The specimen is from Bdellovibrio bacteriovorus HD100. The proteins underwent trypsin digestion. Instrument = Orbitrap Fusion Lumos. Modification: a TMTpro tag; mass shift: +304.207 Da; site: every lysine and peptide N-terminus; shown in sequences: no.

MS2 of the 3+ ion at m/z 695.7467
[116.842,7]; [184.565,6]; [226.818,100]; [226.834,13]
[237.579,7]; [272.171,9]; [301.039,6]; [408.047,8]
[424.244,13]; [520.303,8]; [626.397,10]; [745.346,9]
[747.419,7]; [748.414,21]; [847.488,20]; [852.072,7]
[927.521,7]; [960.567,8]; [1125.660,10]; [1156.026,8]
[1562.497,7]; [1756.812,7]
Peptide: SGAIDVLVVDSVAALVPR
Estimated probability: 90%
PTMs: only the fixed ones
Chemical formula: C87[13C]7H162N22[15N]2O28
Monoisotopic mass: 2084.2166 Da
Precursor mass error: +0.8 ppm
Explained intensity: 31%
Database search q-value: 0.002
Protein match: Protein RecA (recA, P62212)
Protein positions: 145-162
Stretches of unproven order: S1-A3, I4-D5, D10-V12, A13-V16, P17-R18
Peak assignments: y2 at 272.17 | b3 at 520.30 | y6 at 626.40 | b5 at 748.41 | b6 at 847.49 | y9 at 927.52 | b7 at 960.57 | y11 at 1125.66